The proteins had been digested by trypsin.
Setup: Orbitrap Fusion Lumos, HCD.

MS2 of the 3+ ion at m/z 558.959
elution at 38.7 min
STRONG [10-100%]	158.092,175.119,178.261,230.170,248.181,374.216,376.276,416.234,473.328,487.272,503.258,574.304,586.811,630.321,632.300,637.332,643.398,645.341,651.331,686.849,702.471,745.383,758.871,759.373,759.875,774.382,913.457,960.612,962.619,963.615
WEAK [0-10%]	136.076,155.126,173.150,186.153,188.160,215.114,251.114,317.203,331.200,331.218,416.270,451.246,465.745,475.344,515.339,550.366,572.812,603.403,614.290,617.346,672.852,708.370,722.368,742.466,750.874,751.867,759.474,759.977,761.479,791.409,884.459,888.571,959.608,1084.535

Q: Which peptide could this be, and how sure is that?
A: (tmt)-GEASAERLEEAAGR
Probability correct: 0.99
Competing matches: n/a

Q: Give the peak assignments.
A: y1-NH3+ 158.092; y1+ 175.119; y2-NH3+ 215.114; tag ion 230.170; y4+ 374.216; b2+ 416.234; y8++ 451.246; b7++ 465.745; b3+ 487.272; y5+ 503.258; b4+ 574.304; b9++ 586.811; y6-H2O+ 614.290; a5+ 617.346; y12++ 630.321; y6+ 632.300; b5+ 645.341; b10++ 651.331; b11++ 686.849; b12++ 722.368; y7+ 745.383; b13++ 750.874; b6+ 774.382; y8-NH3+ 884.459; b7-NH3+ 913.457; y10-NH3+ 1084.535

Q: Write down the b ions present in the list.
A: b2, b3, b4, b5, b6, b7, b9, b10, b11, b12 and b13.

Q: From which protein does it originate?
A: Tubulin-specific chaperone C (Tbcc, A0A3L7IKZ1), residues 76 to 89 (shared; other genes: 1).

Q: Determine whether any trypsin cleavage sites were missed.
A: Missed cleavage count: 1; located after R7.